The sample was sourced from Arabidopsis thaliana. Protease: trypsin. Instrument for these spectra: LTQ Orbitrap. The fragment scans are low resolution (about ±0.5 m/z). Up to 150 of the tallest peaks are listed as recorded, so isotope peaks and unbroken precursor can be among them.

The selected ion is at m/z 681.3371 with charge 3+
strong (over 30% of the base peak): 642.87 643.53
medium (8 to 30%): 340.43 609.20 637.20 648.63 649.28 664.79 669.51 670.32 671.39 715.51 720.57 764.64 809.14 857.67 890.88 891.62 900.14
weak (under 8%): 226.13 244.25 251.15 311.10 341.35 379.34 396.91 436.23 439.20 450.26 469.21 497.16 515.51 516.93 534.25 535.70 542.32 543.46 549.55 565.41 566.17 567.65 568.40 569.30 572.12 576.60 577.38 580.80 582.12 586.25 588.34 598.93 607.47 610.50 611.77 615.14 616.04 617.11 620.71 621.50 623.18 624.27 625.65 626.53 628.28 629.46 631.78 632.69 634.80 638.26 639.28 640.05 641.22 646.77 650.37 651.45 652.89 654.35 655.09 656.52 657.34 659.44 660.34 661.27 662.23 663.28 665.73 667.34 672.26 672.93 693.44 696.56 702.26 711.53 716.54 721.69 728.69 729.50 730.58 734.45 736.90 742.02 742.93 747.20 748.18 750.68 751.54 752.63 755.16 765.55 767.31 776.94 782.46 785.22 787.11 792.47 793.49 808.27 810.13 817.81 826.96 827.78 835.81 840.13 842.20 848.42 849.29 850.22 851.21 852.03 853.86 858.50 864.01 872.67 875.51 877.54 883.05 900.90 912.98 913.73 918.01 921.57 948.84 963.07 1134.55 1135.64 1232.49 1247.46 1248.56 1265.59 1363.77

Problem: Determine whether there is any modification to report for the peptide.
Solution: Yes, the peptide is modified: phosphorylation on T10.

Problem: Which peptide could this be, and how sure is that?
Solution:
#1 EAQWAQAQRT(ph)LHGLQPK - near certain, 99%

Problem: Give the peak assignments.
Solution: precursor-H3PO4+++ (648.63), y14++ (857.67), y13++ (764.64), y6++ (340.43), y11++ (664.79), y13-H3PO4++ (715.51), b15++ (900.14), b15-H2O++ (890.88), y5+ (542.32), b3-H2O+ (311.10), y15-H3PO4++ (872.67), y2+ (244.25), b15-H3PO4++ (851.21), b7-H2O+ (767.31), y9++ (565.41), y5+ iso1 (543.46)

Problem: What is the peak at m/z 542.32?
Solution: m/z 542.32 is identified as y5+, representing the last 5 residues (GLQPK), charge 1+.

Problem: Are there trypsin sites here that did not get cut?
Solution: 1 found, after R9.